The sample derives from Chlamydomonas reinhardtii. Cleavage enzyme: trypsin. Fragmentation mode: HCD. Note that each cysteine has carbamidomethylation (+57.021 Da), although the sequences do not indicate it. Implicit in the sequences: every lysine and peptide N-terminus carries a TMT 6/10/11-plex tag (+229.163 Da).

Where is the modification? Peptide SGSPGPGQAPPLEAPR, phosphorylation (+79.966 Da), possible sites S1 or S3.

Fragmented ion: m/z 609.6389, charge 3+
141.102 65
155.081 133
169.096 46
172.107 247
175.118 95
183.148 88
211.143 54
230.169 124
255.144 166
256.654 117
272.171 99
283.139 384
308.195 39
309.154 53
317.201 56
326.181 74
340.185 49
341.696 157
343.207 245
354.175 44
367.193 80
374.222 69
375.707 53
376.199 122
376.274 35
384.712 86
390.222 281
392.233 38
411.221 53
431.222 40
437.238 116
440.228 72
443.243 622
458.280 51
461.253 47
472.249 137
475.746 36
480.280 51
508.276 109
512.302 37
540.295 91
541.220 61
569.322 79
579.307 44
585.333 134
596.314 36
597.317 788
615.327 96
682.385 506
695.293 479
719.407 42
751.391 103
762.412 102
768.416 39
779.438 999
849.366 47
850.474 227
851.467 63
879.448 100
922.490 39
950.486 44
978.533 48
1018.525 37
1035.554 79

b1 at 317.201 and b2 at 374.222 will fit S3 but will not fit S1. The site is S3, that is, SGS[Phospho]PGPGQAPPLEAPR.

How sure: 99%
Peak identities: 141.102 int(AP-CO), 155.081 int(PG), 169.096 int(AP), 172.107 y3++, 175.118 y1, 183.148 int(PL-CO), 211.143 int(PL), 230.169 whole tag, 255.144 y2-NH3, 272.171 y2, 283.139 int(PGQ), 308.195 int(PPL), 309.154 int(PGPG), 317.201 b1, 326.181 y3-NH3, 340.185 int(PLE), 341.696 y6++, 343.207 y3, 354.175 int(PGQA), 374.222 b2, 390.222 y7++, 411.221 int(PLEA), 437.238 int(PPLE), 443.243 b3-H3PO4, 472.249 y4, 508.276 int(PPLEA), 540.295 b4-H3PO4, 541.220 b3, 585.333 y5, 597.317 b5-H3PO4, 682.385 y6, 695.293 b5, 751.391 b7-H3PO4, 762.412 y7-NH3, 779.438 y7, 849.366 b7, 850.474 y8, 879.448 b8-H3PO4, 950.486 b9-H3PO4, 978.533 y9, 1018.525 y10-NH3, 1035.554 y10